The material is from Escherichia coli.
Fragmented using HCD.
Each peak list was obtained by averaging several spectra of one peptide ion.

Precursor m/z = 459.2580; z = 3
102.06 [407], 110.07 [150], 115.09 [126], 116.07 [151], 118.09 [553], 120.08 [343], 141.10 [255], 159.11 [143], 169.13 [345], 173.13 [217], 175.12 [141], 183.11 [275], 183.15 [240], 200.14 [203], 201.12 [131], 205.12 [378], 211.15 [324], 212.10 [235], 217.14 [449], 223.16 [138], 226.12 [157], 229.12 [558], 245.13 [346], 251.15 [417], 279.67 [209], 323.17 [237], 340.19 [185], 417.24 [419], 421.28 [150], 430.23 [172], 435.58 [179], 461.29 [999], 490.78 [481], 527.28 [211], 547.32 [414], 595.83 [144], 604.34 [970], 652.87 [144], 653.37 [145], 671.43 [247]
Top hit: APNLFGLFANRR (almost certain)
Elemental formula: C63H98N20O15; Theoretical neutral mass: 1374.7521 Da; Backbone bonds with an ion: 6 of 11; Protein match: Excinuclease cho (cho, P76213); Species: Escherichia coli; Order taken from the database: G6-R11
What each peak is: 120.08: imm F, 141.10: a2, 175.12: y1, 417.24: y7^2+, 435.58: y11^3+, 490.78: y8^2+, 547.32: y9^2+, 595.83: y10-NH3^2+, 604.34: y10^2+, 652.87: y11^2+, 653.37: y11^2+ isotope